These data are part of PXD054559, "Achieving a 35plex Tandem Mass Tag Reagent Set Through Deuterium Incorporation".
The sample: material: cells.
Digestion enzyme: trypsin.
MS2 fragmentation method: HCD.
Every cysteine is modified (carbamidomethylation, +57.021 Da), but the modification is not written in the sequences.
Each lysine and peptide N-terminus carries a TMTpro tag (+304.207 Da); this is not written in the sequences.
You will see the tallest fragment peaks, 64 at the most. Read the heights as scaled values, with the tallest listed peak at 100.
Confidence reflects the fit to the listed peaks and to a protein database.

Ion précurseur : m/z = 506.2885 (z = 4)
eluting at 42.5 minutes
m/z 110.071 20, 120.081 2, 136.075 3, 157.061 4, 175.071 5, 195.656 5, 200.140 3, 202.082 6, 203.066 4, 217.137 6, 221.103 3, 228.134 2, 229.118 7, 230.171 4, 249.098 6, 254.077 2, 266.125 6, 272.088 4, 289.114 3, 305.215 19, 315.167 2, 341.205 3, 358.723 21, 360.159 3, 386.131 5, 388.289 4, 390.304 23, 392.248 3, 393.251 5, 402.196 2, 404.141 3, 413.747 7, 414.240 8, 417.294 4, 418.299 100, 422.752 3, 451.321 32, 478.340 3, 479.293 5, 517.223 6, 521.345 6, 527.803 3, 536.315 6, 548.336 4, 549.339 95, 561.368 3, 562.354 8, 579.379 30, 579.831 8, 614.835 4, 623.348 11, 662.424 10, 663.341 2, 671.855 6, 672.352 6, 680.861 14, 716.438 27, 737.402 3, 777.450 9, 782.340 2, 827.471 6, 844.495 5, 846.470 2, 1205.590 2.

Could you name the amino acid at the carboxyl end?
Lysine (K).

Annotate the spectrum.
451.321 is y1 +K, 579.379 is y2 +Q, 716.438 is y3 +H, 358.723 is y3^2, 844.495 is y4 +Q, 422.752 is y4^2, 479.293 is y5^2 +L, 536.315 is y6^2 +N, 579.831 is y7^2 +S, 623.348 is y8^2 +S, 680.861 is y9^2 +D, 737.402 is y10^2 +L, 418.299 is b1 +I, 549.339 is b2 +M, 662.424 is b3 +L, 777.450 is b4 +D, 561.368 is y2-H2O, 562.354 is y2-NH3, 827.471 is y4-NH3, 414.240 is y4-NH3^2, 527.803 is y6-NH3^2, 614.835 is y8-NH3^2, 671.855 is y9-H2O^2, 672.352 is y9-NH3^2, 846.470 is b5-H2O, 390.304 is a1, 521.345 is a2, 157.061 is int(SS-H2O), 175.071 is int(SS), 200.140 is int(NL-CO), 202.082 is int(SN), 203.066 is int(DS), 228.134 is int(NL), 229.118 is int(LD), 266.125 is int(QH), 289.114 is int(SSN), 315.167 is int(SNL), 360.159 is int(MLD), 402.196 is int(SSNL), 404.141 is int(DSSN), 110.071 is imm. H, 305.215 is tag ion

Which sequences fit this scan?
- IMLDSSNLQHQK (prob. 0.99)

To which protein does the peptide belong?
Exosome complex exonuclease RRP44 (DIS3, Q9Y2L1), residues 911 to 922.

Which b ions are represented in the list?
b1, b2, b3 and b4.

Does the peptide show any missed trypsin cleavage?
No.